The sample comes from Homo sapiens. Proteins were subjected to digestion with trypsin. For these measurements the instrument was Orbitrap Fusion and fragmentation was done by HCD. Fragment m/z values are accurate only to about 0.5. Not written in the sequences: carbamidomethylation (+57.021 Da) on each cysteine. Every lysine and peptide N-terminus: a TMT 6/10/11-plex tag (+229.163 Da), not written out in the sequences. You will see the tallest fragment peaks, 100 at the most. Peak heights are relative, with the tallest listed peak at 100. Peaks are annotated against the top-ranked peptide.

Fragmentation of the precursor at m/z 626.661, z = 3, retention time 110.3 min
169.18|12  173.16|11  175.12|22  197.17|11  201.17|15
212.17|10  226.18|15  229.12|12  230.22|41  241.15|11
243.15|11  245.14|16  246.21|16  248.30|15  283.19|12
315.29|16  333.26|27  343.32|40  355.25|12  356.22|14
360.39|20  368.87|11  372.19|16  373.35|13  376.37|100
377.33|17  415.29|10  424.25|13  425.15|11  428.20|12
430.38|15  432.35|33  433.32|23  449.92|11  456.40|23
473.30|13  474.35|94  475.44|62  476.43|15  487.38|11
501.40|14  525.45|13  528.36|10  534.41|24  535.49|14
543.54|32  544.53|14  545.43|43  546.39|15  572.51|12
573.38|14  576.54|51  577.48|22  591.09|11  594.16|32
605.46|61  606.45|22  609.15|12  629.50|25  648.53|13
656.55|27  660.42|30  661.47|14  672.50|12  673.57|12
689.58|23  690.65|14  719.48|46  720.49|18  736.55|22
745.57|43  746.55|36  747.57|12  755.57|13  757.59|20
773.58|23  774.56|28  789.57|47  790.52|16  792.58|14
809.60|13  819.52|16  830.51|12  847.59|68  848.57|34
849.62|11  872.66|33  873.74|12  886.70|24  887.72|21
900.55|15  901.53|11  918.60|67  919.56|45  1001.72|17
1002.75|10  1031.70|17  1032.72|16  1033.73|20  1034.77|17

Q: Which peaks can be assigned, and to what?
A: b2 = 474.35, b5 = 847.59, y8 = 918.60, b3 = 605.46, y7 = 789.57, b4 = 719.48, y8 M+1 = 919.56, y5 = 545.43, b1 = 343.32, b5 M+1 = 848.57, y4 = 432.35, y6 = 660.42, y3 = 333.26, b11++ = 773.58, b2-H2O = 456.40, y1 = 175.12, b3 M+1 = 606.45, b4 M+1 = 720.49, y9 = 1031.70, y7 M+1 = 790.52, y2 = 246.21, y3-H2O or a1 = 315.29, y5 M+1 = 546.39, y6 M+1 = 661.47, b5-NH3 = 830.51, y5-NH3 = 528.36, y4-NH3 = 415.29

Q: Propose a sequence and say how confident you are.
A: LMMNQLEEDLVSAR
Match confidence: 99%

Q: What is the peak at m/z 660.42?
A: m/z 660.42 is identified as y6, representing the last 6 residues (DLVSAR), charge 1+.

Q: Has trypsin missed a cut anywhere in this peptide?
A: None present.